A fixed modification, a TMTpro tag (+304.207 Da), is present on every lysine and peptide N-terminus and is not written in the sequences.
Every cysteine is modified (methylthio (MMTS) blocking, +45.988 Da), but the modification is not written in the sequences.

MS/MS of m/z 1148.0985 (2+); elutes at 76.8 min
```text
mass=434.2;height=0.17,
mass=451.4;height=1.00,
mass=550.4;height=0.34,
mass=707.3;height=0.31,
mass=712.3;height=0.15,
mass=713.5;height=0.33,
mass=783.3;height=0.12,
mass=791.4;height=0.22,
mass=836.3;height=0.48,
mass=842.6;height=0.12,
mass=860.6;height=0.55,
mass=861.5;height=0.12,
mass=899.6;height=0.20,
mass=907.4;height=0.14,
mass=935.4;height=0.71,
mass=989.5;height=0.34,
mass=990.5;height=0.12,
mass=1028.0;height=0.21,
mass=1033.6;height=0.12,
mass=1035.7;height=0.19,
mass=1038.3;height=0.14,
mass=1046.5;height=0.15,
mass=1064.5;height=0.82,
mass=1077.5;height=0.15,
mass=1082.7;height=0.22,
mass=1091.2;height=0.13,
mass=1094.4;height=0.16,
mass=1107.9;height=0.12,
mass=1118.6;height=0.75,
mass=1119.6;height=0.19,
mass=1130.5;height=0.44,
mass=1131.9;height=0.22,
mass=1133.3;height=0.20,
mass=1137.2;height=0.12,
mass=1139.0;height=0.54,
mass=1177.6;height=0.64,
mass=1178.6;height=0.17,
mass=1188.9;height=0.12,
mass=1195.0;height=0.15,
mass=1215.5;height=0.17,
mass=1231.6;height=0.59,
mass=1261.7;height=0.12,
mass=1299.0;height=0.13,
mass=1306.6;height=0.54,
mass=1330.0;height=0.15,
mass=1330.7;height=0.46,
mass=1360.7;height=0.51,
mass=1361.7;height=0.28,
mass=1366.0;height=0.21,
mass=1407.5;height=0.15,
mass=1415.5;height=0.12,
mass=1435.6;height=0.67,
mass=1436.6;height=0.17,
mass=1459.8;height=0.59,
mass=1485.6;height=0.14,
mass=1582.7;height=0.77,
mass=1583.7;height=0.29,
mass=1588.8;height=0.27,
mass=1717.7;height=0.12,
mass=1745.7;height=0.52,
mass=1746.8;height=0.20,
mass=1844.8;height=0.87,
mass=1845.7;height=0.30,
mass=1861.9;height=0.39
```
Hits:
1. ESGEEVEIEEFYVK	0.99
Elemental formula: C91[13C]14H161N17[15N]4O35 | Error: +0.4 ppm | Backbone bonds with an ion: 11 of 13 | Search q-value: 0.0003 | Protein: Chromodomain-helicase-DNA-binding protein 7 (CHD7, Q9P2D1) | Organism: Homo sapiens
Fragment assignments: b1 at 434.2, y1 at 451.4, y2 at 550.4, b4 at 707.3, y3 at 713.5, b5 at 836.3, y4 at 860.6, y4 isotope at 861.5, a6 at 907.4, b6 at 935.4, y5 at 989.5, y5 isotope at 990.5, b7-H2O at 1046.5, b7 at 1064.5, y6 at 1118.6, y6 isotope at 1119.6, precursor-H2O^2+ at 1139.0, b8 at 1177.6, b8 isotope at 1178.6, y7 at 1231.6, b9 at 1306.6, y8 at 1360.7, y8 isotope at 1361.7, b10 at 1435.6, b10 isotope at 1436.6, y9 at 1459.8, b11 at 1582.7, b11 isotope at 1583.7, y10 at 1588.8, b12 at 1745.7, b12 isotope at 1746.8, b13 at 1844.8, b13 isotope at 1845.7, y13 at 1861.9

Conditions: The sample is from Homo sapiens. The sample: strain: neuroblastoma cell line expressing inducible ALK-BirA*; material: cells; extract: streptavidin pull-down of biotinylated proteins. Digestion of the proteins employed trypsin. MS2 spectra: CID, acquired on Orbitrap Fusion Lumos. Expect fragment mass errors of up to 0.5 m/z.